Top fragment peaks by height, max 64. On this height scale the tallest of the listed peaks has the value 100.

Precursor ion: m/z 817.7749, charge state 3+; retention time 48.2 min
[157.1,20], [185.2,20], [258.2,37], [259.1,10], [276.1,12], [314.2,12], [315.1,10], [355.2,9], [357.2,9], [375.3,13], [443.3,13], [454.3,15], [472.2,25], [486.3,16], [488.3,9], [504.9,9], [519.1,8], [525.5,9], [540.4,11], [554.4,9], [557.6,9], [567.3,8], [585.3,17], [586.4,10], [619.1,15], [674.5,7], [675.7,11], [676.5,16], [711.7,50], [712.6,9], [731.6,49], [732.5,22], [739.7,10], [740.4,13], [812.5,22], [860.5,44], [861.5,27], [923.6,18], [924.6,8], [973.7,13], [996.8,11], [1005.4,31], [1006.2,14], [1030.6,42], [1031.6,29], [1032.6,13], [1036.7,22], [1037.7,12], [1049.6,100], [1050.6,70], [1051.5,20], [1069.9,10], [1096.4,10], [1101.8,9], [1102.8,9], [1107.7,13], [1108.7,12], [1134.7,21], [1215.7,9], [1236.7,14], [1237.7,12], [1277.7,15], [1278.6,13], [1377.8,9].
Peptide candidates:
  ALEEPVRQIAENAGLEGSVIVEK [99%]
Elemental formula: C106H179N29O37
Mass error: +0.5 ppm
Share of listed intensity explained: 52%
Backbone bonds with an ion: 16 of 22
Source protein: Chaperonin GroEL (groEL, B8I5W0)
Protein's organism: Ruminiclostridium cellulolyticum
Neutral mass: 2450.303 Da
Interpreted peaks: [(185.2, "b_2"), (258.2, "y_2-H2O"), (276.1, "y_2"), (314.2, "b_3"), (375.3, "y_3"), (443.3, "b_4"), (488.3, "y_4"), (519.1, "b_9++"), (540.4, "b_5"), (554.4, "b_10++"), (619.1, "b_11++"), (674.5, "y_6"), (711.7, "b_13++"), (731.6, "y_7"), (732.5, "y_7 isotope"), (860.5, "y_8"), (861.5, "y_8 isotope"), (923.6, "b_8"), (924.6, "b_8 isotope"), (973.7, "y_9 or b_19-H2O++"), (1005.4, "y_19++"), (1030.6, "y_10"), (1031.6, "y_10 isotope"), (1036.7, "b_9"), (1037.7, "b_9 isotope"), (1069.9, "y_20++"), (1101.8, "y_11"), (1107.7, "b_10"), (1108.7, "b_10 isotope"), (1215.7, "y_12"), (1236.7, "b_11"), (1237.7, "b_11 isotope")]

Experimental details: The sample: organism: Ruminiclostridium cellulolyticum + Desulfovibrio vulgaris + Methanospirillum hungatei + Methanosaeta concilii; strain: H10 + Hildenborough + JF-1 + GP6; material: cells (quad-culture cell pellet); medium: modified VM medium with 10 g/L cellulose. Proteins were digested with trypsin. Peptides were fragmented with HCD and the spectra were recorded on LTQ Orbitrap Elite. MS2 resolution: low (0.5 m/z tolerance).